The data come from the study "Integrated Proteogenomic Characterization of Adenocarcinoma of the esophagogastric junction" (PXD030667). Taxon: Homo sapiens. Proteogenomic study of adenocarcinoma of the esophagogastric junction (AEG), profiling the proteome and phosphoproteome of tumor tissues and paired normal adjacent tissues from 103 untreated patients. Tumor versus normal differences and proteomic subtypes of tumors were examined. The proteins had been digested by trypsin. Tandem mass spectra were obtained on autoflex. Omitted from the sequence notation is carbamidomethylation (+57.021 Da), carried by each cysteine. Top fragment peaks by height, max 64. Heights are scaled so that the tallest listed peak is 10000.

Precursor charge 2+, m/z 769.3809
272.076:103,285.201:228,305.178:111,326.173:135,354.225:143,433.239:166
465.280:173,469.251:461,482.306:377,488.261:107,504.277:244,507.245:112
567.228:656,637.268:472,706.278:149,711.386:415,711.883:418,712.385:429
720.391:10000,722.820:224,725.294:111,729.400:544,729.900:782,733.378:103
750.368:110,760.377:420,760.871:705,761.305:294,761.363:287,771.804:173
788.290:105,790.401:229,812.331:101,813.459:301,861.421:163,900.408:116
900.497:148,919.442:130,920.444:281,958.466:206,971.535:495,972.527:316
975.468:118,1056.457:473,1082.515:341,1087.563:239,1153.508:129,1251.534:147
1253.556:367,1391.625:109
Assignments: 482.306 [y4], 813.459 [y7 +SLM], 900.497 [y8 +S], 971.535 [y9 +A], 1253.556 [y11 +S[+79.9663]D], 285.201 [b2 +RK], 567.228 [b4 +S[+79.9663]D], 725.294 [b6 +AS], 812.331 [b7 +S], 1056.457 [b9 +LM], 1153.508 [b10 +P], 465.280 [y4-NH3], 354.225 [b3-H3PO4], 469.251 [b4-H3PO4], 958.466 [b9-H3PO4], 720.391 [p-H3PO4^2+], 760.377 [p-H2O^2+], 760.871 [p-NH3^2+]
Ranking:
1. RKS[+79.9663]DASSLMPPLR, 0.99
PTMs: phosphorylation on S3
Molecular formula: C61H109N20O22PS
Calculated mass: 1536.7484 Da
Precursor mass error: -0.7 ppm
Matched intensity: 67%
Cleavages seen: 7 of 12
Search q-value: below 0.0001
Neutral mass: 1536.747 Da
Residues the ladder does not order: R1-K2, S3-D4, L8-M9, P11-R13